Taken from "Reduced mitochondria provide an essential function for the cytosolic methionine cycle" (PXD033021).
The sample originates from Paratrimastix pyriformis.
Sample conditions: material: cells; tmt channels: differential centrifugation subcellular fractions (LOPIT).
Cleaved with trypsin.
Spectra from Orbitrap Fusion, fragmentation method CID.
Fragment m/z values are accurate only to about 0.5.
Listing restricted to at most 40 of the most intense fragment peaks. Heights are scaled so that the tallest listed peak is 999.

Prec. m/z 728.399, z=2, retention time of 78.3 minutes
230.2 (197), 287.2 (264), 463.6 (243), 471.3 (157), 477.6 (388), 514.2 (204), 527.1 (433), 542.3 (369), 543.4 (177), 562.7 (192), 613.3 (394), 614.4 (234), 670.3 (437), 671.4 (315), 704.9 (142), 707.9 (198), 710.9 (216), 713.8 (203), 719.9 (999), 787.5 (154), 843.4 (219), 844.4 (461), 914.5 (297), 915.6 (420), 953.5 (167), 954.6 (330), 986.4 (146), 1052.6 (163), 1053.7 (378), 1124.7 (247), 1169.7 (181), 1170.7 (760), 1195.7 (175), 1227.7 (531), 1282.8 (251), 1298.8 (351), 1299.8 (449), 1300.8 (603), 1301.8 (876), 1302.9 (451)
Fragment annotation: 843.4 is y8, 914.5 is y9, 1169.7 is y12, 287.2 is b1, 471.3 is b3, 542.3 is b4, 613.3 is b5, 670.3 is b6, 953.5 is b8, 1052.6 is b9, 514.2 is a4, 543.4 is b4 M+1
Peptide call: [TMT6plex]-GPSAAGPWVAASR, 99%
Modified residues: a TMT 6/10/11-plex tag on the N-terminus
Theoretical neutral mass: 1454.7833 Da
Backbone bonds with an ion: 7 of 12
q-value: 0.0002
Protein match: Coatomer subunit alpha (CopA) (PAPYR_4014, A0ABQ8UL54)
Position in protein: 1000-1012
Precursor neutral mass: 1454.783 Da